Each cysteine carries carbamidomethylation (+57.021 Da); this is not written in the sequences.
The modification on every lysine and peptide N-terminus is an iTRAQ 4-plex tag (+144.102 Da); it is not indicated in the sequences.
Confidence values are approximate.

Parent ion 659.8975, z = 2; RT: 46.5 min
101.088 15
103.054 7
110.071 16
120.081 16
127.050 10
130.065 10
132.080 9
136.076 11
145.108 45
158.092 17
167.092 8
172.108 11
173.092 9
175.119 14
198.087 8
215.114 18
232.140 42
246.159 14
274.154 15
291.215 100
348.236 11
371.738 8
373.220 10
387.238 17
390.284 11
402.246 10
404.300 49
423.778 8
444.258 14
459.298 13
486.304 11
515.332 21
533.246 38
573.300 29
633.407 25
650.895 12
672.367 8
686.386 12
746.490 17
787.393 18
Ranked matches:
1) EIGELTQLK - confident
Mods: only the fixed ones
Chemical formula: C53[13C]6H103N13[15N]2O18
Theoretical neutral mass: 1317.7748 Da
Mass error: +4.3 ppm
Cleavages seen: 7 of 8
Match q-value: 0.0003
Protein match: Ras suppressor protein 1 (RSU1, Q15404)
Position in protein: 175-183
Taxon: Homo sapiens
Observed mass: 1317.780 Da
Residues whose order the peaks leave open: T6-Q7
Explained peaks: 291.22: y1; 404.30: y2; 633.41: y4; 746.49: y5; 274.15: b1; 387.24: b2; 444.26: b3; 573.30: b4; 686.39: b5; 515.33: y3-NH3; 246.16: a1; 650.90: prec-H2O++; 145.11: intact tag

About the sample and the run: Organism: Homo sapiens. The sample: material: brain vessel tissue; groups in itraq mix: control and three intracranial aneurysm subgroups (pooled). Digestion was done with trypsin. Acquisition: HCD on LTQ Orbitrap.